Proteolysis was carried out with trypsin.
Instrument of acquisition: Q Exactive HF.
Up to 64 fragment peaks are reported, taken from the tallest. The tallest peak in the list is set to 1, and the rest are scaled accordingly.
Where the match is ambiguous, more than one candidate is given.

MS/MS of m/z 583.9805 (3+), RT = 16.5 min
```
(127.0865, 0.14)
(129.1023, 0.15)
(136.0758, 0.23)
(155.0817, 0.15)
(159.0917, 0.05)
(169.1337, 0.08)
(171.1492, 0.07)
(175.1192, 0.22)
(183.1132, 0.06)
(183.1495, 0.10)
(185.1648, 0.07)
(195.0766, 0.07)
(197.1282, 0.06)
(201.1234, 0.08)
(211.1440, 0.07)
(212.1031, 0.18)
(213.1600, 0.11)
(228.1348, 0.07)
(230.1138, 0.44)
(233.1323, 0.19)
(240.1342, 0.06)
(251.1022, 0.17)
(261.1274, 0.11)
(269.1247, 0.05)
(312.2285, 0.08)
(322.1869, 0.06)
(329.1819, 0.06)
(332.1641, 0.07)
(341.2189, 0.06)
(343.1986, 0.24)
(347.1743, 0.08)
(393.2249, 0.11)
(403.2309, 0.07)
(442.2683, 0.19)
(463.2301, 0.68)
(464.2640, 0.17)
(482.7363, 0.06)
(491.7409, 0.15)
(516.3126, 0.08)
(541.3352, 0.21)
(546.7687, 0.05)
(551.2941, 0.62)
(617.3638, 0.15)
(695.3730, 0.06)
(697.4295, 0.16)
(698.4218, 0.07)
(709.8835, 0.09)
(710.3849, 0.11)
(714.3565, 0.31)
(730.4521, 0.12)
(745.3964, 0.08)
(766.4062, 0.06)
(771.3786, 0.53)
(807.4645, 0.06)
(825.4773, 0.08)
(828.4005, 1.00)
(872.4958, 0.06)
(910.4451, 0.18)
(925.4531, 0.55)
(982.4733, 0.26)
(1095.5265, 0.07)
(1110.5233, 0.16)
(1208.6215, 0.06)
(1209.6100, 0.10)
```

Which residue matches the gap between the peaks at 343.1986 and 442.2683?
That is a gap of 99.0697, so it matches valine (V) (residue mass 99.0684).

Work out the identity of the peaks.
y1 +R 175.1192 | y2 +F 322.1869 | y3 +A 393.2249 | y4 +A 464.2640 | y5 +S 551.2941 | y6 +Y 714.3565 | y7 +G 771.3786 | y8 +G 828.4005 | y9 +P 925.4531 | y9^2+ 463.2301 | y10 +G 982.4733 | y10^2+ 491.7409 | y12 +GA 1110.5233 | y13 +V 1209.6100 | b2 +TQ 230.1138 | b3 +L 343.1986 | b4 +V 442.2683 | b5 +V 541.3352 | b7 +VG 697.4295 | b9 +AG 825.4773 | y10-H2O^2+ 482.7363 | y12-H2O^2+ 546.7687 | y15-H2O^2+ 695.3730 | b2-H2O 212.1031 | GP-CO internal 127.0865 | GP internal 155.0817 | LV-CO internal 185.1648 | LV internal 213.1600 | VGA internal 228.1348 | YS internal 251.1022 | GPGG internal 269.1247 | LVV internal 312.2285 | QLV internal 341.2189 | immonium Y 136.0758

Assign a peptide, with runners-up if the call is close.
TQLVVVGAGPGGYSAAFR
Probability correct: 0.99

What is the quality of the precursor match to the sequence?
-0.7 ppm, based on a calculated m/z of 583.9809.

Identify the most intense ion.
The peak at m/z 828.4005 is y8: the last 8 residues (GGYSAAFR), charge 1+.